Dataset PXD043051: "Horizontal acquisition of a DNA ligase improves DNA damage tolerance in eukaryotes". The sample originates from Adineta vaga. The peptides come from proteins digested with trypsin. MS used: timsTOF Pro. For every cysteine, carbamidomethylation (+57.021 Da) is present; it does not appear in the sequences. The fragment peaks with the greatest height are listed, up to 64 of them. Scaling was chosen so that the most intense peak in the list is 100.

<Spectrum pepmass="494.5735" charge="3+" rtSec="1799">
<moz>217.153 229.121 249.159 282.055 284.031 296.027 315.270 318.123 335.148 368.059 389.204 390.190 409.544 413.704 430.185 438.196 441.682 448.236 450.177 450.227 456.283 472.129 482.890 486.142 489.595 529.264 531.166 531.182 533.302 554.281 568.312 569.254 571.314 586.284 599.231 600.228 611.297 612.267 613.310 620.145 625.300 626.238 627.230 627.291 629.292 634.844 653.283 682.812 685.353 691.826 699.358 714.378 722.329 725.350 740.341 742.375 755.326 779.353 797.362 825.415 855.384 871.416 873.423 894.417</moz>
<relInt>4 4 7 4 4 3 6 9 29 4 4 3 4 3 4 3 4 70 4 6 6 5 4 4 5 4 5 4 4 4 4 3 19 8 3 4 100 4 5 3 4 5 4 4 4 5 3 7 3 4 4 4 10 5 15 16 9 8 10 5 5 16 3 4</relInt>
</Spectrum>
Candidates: {"VKIDDNGEYICR": 0.50, "VKLDDNGEYICR": 0.50}
Leucine and isoleucine cannot be told apart here.
Neutral mass: 1480.699 Da
Ions assigned, assuming the first:
  335.148 y2+
  448.236 y3+
  611.297 y4+
  740.341 y5+
  797.362 y6+
  691.826 y11++
  456.283 b4+
  571.314 b5+
  685.353 b6+
  742.375 b7+
  871.416 b8+
  318.123 y2-NH3+
  722.329 y5-H2O+
  779.353 y6-H2O+
  682.812 y11-H2O++
  554.281 b5-NH3+
  725.350 b7-NH3+
  714.378 a7+
  229.121 int. ID